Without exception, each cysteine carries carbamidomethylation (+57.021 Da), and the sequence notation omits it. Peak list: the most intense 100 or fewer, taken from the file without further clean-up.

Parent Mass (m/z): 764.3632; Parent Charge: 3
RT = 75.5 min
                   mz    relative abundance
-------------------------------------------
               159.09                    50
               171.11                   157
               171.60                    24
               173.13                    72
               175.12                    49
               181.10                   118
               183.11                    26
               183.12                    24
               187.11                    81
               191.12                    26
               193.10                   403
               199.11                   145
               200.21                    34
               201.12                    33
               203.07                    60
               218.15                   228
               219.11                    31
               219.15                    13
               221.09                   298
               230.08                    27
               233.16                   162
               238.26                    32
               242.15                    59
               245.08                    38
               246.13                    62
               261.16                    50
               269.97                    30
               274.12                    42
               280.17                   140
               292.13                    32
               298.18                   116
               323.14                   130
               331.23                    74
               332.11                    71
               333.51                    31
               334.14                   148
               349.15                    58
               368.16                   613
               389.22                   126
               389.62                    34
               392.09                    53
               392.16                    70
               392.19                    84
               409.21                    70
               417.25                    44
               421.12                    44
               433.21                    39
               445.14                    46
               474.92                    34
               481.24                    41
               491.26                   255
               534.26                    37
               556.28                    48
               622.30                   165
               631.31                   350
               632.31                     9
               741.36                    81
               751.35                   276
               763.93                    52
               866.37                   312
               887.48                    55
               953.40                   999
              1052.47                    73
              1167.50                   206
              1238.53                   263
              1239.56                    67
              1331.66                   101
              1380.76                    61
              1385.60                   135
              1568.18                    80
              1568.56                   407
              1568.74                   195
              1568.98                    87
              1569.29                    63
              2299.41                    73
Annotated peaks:
- 218.15: y2
- 331.23: y3
- 491.26: y4
- 622.30: y5
- 751.35: y6
- 866.37: y7
- 953.40: y8
- 1052.47: y9
- 1167.50: y10
- 1238.53: y11
- 1385.60: y12
- 221.09: b2
- 368.16: b3
- 481.24: b4
- 201.12: y2-NH3
- 193.10: a2
- 171.11: internal PT-CO
- 181.10: internal PT-H2O
- 187.11: internal VS
- 191.12: internal FA-CO
- 199.11: internal PT
- 203.07: internal SD
- 219.11: internal FA
- 233.16: internal FI-CO
- 242.15: internal IQ
- 245.08: internal DE
- 246.13: internal CI-CO
- 261.16: internal FI
- 274.12: internal CI
- 280.17: internal PTV-H2O
- 298.18: internal PTV
- 332.11: internal SDE
- 334.14: internal FAD
- 389.22: internal FIQ
- 421.12: internal EMC
- 433.21: internal VFAD
- 631.31: internal PTVFAD
- 632.31: internal PTVFAD 13C
What it could be:
1. GYFIQPTVFADVSDEMCIAK | 99%
Mods: only the fixed ones | Molecular formula: C103H155N23O32S2 | Precursor mass error: +1.2 ppm | Bond coverage: 14 of 19 | Neutral mass: 2290.068 Da | Order not shown by the fragments: G1-Y2, Q5-V8, A19-K20

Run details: The specimen is from Schistosoma mansoni. Sample conditions: material: esophageal fragment; time: adult, 45 days after mouse infection. The proteins had been digested by trypsin.